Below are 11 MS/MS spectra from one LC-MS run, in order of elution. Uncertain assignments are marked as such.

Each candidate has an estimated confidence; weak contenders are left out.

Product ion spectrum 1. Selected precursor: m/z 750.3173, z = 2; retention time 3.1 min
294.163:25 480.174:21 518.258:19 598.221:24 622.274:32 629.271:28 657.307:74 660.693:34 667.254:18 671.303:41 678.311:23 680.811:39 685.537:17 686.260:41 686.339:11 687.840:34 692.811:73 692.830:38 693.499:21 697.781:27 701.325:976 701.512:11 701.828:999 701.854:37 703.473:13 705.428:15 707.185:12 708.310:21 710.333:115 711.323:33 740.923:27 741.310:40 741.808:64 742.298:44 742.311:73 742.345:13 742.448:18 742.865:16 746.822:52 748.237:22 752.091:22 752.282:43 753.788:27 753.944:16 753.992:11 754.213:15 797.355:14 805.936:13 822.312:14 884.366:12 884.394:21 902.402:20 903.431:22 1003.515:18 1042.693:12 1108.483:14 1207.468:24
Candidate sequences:
1. RHS(ph)HSHSPMSTR, 50%
2. RHSHSHS(ph)PMSTR, 15%
3. RHSHS(ph)HSPMSTR, 15%
Precursor neutral mass: 1498.620 Da
Peaks accounted for (best match): {"701.828": "prec-H3PO4(2+) M+1", "701.325": "prec-H3PO4(2+)", "742.311": "prec-NH3(2+) M+1", "741.808": "prec-NH3(2+)", "741.310": "prec-H2O(2+)", "294.163": "b2", "598.221": "b4", "1207.468": "b10-NH3", "678.311": "y6", "884.394": "y8-H2O", "902.402": "y8", "667.254": "b5-H2O", "822.312": "b6", "1108.483": "y10-H3PO4", "797.355": "y7-H2O"}

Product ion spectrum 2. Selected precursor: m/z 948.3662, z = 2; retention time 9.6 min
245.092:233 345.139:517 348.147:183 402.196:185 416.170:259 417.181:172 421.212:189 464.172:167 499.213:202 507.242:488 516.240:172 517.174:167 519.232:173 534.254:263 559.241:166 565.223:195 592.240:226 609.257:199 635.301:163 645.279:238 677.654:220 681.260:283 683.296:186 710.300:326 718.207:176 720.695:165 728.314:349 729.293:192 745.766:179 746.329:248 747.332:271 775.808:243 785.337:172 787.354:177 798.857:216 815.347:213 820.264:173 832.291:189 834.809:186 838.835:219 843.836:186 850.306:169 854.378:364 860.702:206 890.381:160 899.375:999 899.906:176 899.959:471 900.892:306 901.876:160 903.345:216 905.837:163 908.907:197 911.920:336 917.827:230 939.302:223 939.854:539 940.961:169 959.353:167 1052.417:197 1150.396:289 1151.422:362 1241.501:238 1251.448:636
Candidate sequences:
1. TQDATQTSC(cam)S(ph)TQSDASK, 60%
2. TQDATQTSC(cam)STQSDAS(ph)K, 15%
3. TQDATQTSC(cam)ST(ph)QSDASK, 10%
Precursor neutral mass: 1894.718 Da
Peaks accounted for (best match): {"899.375": "prec-H3PO4(2+)", "1251.448": "y11", "939.854": "prec-NH3(2+)", "345.139": "b3", "507.242": "y5", "728.314": "b7-H2O", "1150.396": "y10", "681.260": "y12-H2O(2+)", "416.170": "b4", "746.329": "b7", "645.279": "b6", "903.345": "y8", "815.347": "b8-H2O", "499.213": "b5-H2O", "1052.417": "y10-H3PO4", "729.293": "b7-NH3", "402.196": "y4-H2O", "635.301": "y6"}

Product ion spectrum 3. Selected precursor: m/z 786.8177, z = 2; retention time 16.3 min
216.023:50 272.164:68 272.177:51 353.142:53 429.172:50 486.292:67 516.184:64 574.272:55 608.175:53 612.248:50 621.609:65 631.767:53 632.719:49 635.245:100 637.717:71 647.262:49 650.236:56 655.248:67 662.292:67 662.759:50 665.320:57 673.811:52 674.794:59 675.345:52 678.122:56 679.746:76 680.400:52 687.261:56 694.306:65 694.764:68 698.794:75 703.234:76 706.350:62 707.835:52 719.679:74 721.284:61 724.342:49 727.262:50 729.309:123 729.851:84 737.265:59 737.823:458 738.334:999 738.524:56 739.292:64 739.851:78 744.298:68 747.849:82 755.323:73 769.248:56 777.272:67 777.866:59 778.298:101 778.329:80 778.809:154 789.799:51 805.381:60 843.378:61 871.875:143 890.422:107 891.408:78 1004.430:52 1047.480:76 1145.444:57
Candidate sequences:
1. SPQDS(ph)SSEDSGQLR, 40%
2. SPQDSS(ph)SEDSGQLR, 40%
3. SPQDSSS(ph)EDSGQLR, 5%
Precursor neutral mass: 1571.621 Da
Peaks accounted for (best match): {"737.823": "prec-H3PO4(2+)", "778.298": "prec-NH3(2+)", "891.408": "y8", "1047.480": "y10-H3PO4", "694.764": "y12(2+)", "694.306": "y13-H3PO4(2+)", "1145.444": "y10", "769.248": "b7", "675.345": "y6"}

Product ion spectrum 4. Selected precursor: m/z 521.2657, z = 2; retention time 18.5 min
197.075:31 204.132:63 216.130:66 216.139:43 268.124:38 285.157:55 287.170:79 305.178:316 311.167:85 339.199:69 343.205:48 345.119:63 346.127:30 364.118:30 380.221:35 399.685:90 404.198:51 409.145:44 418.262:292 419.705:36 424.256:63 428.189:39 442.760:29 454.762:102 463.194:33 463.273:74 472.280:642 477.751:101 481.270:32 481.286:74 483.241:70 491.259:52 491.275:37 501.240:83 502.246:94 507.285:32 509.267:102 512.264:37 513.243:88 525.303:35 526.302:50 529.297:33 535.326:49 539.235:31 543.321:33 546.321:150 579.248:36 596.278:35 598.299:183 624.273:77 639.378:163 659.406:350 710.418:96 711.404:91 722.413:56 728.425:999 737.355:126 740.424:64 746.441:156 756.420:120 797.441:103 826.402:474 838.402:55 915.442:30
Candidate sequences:
1. SKS(ph)LQLTGK, 98%
Calculated mass: 1040.5267 Da; Precursor mass error: -9.5 ppm; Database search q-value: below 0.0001; Precursor neutral mass: 1040.517 Da; Residues the ladder does not order: G8-K9
Peaks accounted for: {"728.425": "y7-H3PO4", "472.280": "prec-H3PO4(2+)", "826.402": "y7", "659.406": "y6", "305.178": "y3", "418.262": "y4", "639.378": "b6-H3PO4", "546.321": "y5", "737.355": "b6", "797.441": "b8-H3PO4", "477.751": "y8(2+)", "287.170": "y3-H2O", "624.273": "b5", "216.130": "b2", "740.424": "b7-H3PO4", "204.132": "y2", "285.157": "b3-H3PO4", "838.402": "b7", "409.145": "int(S(ph)LQ)", "512.264": "prec-H2O(2+)", "419.705": "b7(2+)", "596.278": "a5", "529.297": "y5-NH3"}

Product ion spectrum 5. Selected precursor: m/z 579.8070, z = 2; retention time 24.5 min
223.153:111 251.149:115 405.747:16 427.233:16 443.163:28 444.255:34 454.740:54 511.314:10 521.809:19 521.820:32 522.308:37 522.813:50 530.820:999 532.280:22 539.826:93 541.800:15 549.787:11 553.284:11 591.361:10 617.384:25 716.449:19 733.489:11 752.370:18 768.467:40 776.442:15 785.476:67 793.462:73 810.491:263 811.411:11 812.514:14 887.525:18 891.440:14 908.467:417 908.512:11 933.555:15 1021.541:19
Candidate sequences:
1. HLPLRVS(ph)TR, 85%
2. HLPLRVST(ph)R, 15%
Calculated mass: 1157.6070 Da; Precursor mass error: -6.5 ppm; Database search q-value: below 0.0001; Precursor neutral mass: 1157.599 Da; Residues the ladder does not order: L4-R5, S7-R9
Peaks accounted for (best match): {"530.820": "prec-H3PO4(2+)", "908.467": "y7", "810.491": "y7-H3PO4", "251.149": "b2", "223.153": "a2", "785.476": "b7-H3PO4", "454.740": "y7(2+)", "444.255": "y4-H3PO4", "443.163": "y3", "617.384": "b5", "716.449": "b6", "1021.541": "y8", "405.747": "y7-H3PO4(2+)", "891.440": "y7-NH3", "811.411": "y6"}

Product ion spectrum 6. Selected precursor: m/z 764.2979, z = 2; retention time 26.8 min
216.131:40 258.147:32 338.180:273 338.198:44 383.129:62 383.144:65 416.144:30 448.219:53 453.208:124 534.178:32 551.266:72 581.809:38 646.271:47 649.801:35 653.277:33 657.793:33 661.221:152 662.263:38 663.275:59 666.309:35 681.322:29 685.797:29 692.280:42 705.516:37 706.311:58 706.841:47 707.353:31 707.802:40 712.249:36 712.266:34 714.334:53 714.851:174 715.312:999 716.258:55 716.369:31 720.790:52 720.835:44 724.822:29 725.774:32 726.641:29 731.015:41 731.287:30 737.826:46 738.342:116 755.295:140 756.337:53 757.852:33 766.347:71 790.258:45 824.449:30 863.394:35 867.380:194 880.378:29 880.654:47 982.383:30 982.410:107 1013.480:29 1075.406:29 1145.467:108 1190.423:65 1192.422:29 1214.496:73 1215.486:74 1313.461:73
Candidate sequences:
1. SKS(ph)YDEGLDDYR, 98%
Calculated mass: 1526.5926 Da; Precursor mass error: -7.4 ppm; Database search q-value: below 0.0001; Precursor neutral mass: 1526.581 Da; Residues the ladder does not order: L8-D9, Y11-R12
Peaks accounted for: {"715.312": "prec-H3PO4(2+)", "338.180": "y2", "867.380": "y7", "661.221": "b5", "755.295": "prec-H2O(2+)", "453.208": "y3", "738.342": "y6", "1145.467": "y9", "982.410": "y8", "1214.496": "y10-H3PO4", "1190.423": "b10", "383.129": "b3", "448.219": "b4-H3PO4", "720.790": "y11(2+)", "790.258": "b6", "692.280": "b6-H3PO4", "216.131": "b2", "712.266": "y11-NH3(2+)", "1075.406": "b9", "681.322": "y5"}

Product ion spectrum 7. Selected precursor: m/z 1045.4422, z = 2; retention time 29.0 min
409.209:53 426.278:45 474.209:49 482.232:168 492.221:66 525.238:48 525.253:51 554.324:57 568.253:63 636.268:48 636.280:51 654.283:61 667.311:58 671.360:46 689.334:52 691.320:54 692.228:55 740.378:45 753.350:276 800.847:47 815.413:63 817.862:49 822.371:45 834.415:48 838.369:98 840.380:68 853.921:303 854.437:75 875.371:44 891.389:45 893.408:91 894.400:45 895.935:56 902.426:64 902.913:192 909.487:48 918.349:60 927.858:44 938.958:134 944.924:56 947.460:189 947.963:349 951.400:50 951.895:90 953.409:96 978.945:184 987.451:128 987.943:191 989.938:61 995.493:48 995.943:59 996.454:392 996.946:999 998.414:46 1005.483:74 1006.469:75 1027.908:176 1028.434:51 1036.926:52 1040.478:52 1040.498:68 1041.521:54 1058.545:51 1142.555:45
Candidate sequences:
1. STPSHGSVSSLNS(ph)TGSLS(ph)PK, 45%
2. STPSHGSVSSLNS(ph)TGS(ph)LSPK, 15%
3. STPSHGSVSSLNSTGS(ph)LS(ph)PK, 10%
4. STPSHGSVSSLNST(ph)GSLS(ph)PK, 5%
Precursor neutral mass: 2088.870 Da
Peaks accounted for (best match): {"996.454": "prec-H3PO4(2+)", "753.350": "b8", "838.369": "y8-H3PO4", "951.895": "y18(2+) M+1", "840.380": "b9", "1040.498": "b11", "492.221": "b5-H2O", "654.283": "b7", "691.320": "b15-H3PO4(2+)", "1036.926": "prec-NH3(2+)", "951.400": "y18(2+)", "822.371": "b9-H2O"}

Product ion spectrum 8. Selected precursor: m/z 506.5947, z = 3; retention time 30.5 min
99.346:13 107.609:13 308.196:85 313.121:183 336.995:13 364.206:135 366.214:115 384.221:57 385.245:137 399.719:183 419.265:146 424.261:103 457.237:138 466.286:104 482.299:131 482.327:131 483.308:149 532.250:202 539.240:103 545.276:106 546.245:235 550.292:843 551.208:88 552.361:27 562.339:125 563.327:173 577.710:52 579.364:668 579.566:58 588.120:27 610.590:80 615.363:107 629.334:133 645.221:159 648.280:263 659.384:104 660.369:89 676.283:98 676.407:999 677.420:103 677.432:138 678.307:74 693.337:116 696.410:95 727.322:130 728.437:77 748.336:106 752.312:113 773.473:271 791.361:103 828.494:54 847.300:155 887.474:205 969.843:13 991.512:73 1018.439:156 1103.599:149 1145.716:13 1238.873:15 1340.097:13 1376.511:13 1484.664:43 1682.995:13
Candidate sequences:
1. KAPSS(ph)PPPPPPPLR, 85%
2. KAPS(ph)SPPPPPPPLR, 5%
Calculated mass: 1516.7803 Da; Precursor mass error: -11.9 ppm; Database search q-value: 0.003; Precursor neutral mass: 1516.762 Da; Residues the ladder does not order: K1-S4, S5-P6, P11-R14
Peaks accounted for (best match): {"676.407": "y6", "550.292": "b6-H3PO4", "579.364": "y5", "773.473": "y7", "648.280": "b6", "482.299": "y4", "727.322": "b7-H2O", "562.339": "y5-NH3", "366.214": "b4-H2O", "659.384": "y6-NH3", "308.196": "int(PPL)", "384.221": "b4"}

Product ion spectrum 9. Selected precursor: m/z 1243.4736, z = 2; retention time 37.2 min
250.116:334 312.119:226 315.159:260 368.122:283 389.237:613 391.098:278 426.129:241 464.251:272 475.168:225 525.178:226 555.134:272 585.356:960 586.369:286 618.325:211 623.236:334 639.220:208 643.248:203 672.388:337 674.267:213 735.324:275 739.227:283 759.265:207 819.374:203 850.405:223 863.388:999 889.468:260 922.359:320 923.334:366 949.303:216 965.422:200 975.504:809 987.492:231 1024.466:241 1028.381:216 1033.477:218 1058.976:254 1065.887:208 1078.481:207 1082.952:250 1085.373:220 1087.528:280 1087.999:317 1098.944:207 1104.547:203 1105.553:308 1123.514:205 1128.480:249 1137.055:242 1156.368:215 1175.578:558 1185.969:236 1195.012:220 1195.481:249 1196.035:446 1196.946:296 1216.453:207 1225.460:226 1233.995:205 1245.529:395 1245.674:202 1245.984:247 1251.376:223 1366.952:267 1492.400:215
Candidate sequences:
1. S(ph)SSNDS(ph)VDEETAESDTSPVLEK, 40%
2. S(ph)S(ph)SNDSVDEETAESDTSPVLEK, 15%
3. S(ph)SS(ph)NDSVDEETAESDTSPVLEK, 15%
4. SS(ph)SNDS(ph)VDEETAESDTSPVLEK, 5%
Precursor neutral mass: 2484.933 Da
Peaks accounted for (best match): {"585.356": "y5", "975.504": "y9", "389.237": "y3", "1175.578": "y11", "672.388": "y6", "739.227": "b7-H3PO4", "1087.528": "y10-NH3", "475.168": "int(DEET)", "1104.547": "y10"}

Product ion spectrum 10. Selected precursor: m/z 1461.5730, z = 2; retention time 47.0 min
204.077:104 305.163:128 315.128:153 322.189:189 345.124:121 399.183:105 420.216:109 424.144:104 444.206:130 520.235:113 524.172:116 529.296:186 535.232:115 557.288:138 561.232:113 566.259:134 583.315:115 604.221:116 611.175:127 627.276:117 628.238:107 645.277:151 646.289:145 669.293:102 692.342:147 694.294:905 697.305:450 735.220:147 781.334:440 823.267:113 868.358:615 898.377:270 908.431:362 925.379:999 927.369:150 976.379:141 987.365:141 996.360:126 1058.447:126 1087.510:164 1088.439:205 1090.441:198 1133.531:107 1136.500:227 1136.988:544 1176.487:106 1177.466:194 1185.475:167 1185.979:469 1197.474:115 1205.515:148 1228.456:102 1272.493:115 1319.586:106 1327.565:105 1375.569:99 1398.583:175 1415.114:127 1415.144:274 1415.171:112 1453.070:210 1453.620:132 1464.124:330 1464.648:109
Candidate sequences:
1. S(ph)SASVSGSPSDGGFISSDEYGSSPC(cam)DFR, 45%
2. SSAS(ph)VSGSPSDGGFISSDEYGSSPC(cam)DFR, 15%
3. SSASVSGS(ph)PSDGGFISSDEYGSSPC(cam)DFR, 10%
4. SSASVS(ph)GSPSDGGFISSDEYGSSPC(cam)DFR, 10%
Precursor neutral mass: 2921.131 Da
Peaks accounted for (best match): {"925.379": "y8", "694.294": "y5", "868.358": "y7", "1088.439": "y9", "1090.441": "y20(2+)", "322.189": "y2", "315.128": "b4-H3PO4", "645.277": "b8-H3PO4", "305.163": "y2-NH3", "345.124": "int(SPC(cam))", "1197.474": "y23-NH3(2+)", "561.232": "int(PSDGGF)"}

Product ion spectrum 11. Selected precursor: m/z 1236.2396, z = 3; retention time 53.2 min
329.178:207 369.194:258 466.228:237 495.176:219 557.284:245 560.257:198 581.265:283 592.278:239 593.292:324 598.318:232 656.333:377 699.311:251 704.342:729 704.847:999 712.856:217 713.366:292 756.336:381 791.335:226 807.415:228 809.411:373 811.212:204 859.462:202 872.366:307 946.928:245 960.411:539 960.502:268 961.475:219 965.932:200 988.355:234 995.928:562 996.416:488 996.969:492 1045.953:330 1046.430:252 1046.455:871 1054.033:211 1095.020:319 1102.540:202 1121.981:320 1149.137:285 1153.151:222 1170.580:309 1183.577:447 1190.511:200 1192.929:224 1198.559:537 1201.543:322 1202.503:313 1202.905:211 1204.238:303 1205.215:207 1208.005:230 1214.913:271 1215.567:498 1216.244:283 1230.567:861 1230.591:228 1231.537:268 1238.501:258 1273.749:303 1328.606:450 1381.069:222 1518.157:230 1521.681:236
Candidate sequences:
1. ERPES(ph)PM(ox)VPSEQVVEEAVPLPPQALTTSQDGHR, 55%
Precursor neutral mass: 3705.697 Da
Peaks accounted for: {"704.847": "y13(2+) M+1", "1230.567": "prec-NH3(3+)", "704.342": "y13(2+)", "995.928": "b17(2+)", "960.411": "b16(2+)", "1198.559": "b22-H3PO4(2+)", "809.411": "y15(2+)", "581.265": "b5-H3PO4", "1214.913": "prec-CH4SO(3+)", "369.194": "y3", "699.311": "y6", "946.928": "b17-H3PO4(2+)", "1190.511": "b21-NH3(2+)"}

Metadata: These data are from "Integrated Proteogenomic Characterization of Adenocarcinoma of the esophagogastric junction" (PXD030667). This one is from Homo sapiens. Protease: trypsin. Analysis was carried out on autoflex.